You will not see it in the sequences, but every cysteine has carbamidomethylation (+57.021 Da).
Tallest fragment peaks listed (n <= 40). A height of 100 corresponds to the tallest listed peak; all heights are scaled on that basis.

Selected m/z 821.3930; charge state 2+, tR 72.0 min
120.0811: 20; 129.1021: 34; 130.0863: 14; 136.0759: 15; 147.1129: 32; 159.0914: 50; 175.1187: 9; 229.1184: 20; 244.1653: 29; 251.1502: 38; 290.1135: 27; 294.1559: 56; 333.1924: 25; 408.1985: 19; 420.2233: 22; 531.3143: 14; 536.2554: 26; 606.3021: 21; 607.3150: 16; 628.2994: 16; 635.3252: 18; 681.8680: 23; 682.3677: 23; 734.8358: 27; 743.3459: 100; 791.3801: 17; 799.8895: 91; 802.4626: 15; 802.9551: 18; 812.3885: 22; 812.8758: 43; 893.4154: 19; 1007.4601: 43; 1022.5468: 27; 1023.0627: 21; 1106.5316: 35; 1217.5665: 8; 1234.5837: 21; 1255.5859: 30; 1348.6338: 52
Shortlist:
1. (+43.01)-LHNQVNGTEWSWK | almost certain, 99%
Matched intensity: 59%; Cleavages seen: 10 of 12; Protein: Exportin-1 (XPO1, O14980); Location: 480-492; Observed mass: 1640.771 Da; Stretches of unproven order: G7-E9
Ion assignments: 743.3459 -> y12^2+ | 294.1559 -> b2 | 1348.6338 -> y11 | 159.0914 -> immonium W | 812.8758 -> precursor-NH3^2+ | 1007.4601 -> y8 | 1106.5316 -> y9 | 129.1021 -> a1 | 147.1129 -> y1 | 734.8358 -> y12-NH3^2+ | 536.2554 -> b4 | 333.1924 -> y2 | 812.3885 -> precursor-H2O^2+ | 420.2233 -> y3 | 606.3021 -> y4 | 1234.5837 -> y10 | 408.1985 -> b3 | 893.4154 -> y7 | 635.3252 -> b5 | 130.0863 -> y1-NH3 | 1217.5665 -> y10-NH3

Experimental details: Sample: Homo sapiens. The sample: strain: U2OS; treatment: hydroxyurea; time: 2 h; extract: His10-SUMO-2 conjugate purification (denaturing). Proteins were proteolysed with trypsin. MS2 fragmentation method: HCD.